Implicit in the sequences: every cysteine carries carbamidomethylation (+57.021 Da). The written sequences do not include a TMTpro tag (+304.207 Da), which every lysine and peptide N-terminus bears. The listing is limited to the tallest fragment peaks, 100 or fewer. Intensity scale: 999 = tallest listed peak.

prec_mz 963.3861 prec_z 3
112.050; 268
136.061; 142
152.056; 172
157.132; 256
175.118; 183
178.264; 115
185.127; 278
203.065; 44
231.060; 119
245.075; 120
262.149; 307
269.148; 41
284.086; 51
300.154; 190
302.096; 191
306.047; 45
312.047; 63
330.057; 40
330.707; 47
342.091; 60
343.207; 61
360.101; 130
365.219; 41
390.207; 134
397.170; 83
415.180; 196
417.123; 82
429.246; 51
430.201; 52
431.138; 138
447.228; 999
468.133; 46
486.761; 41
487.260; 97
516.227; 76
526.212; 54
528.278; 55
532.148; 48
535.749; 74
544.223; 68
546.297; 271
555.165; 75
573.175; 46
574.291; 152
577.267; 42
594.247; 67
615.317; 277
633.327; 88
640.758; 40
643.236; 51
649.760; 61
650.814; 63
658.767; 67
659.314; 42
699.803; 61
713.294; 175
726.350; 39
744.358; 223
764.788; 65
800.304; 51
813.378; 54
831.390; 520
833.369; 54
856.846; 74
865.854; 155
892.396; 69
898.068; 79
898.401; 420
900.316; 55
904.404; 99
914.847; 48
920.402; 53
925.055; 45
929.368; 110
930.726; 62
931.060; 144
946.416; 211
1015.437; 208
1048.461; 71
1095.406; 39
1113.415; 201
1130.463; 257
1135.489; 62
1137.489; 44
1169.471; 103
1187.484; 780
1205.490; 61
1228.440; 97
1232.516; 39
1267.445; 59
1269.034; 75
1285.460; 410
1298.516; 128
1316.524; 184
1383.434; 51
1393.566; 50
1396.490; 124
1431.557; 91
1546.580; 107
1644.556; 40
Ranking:
1) QRAS[+79.9663]QDT[+79.9663]EDEESGASGSDSGSPAR | 85%
2) another sequence or form | 15%
Precursor error: -3.5 ppm
Explained intensity: 11%
Backbone bonds with an ion: 12 of 23
Neutral mass: 2887.136 Da
Fragment annotation: y1 = 175.118, b3^2+ = 330.707, y3 = 343.207, b4-98^2+ = 365.219, b5-98^2+ = 429.246, b6-98^2+ = 486.761, y5 = 487.260, b6^2+ = 535.749, y6 = 574.291, b7-98^2+ = 577.267, y9 = 833.369, y10 = 920.402, parent-98^3+ = 930.726, parent-98^3+ isotope = 931.060, y12 = 1048.461, y13 = 1135.489, y23^2+ = 1228.440, y15 = 1393.566

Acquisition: Experimental condition: fraction: 1. Proteins were proteolysed with trypsin. Fragmentation method: HCD.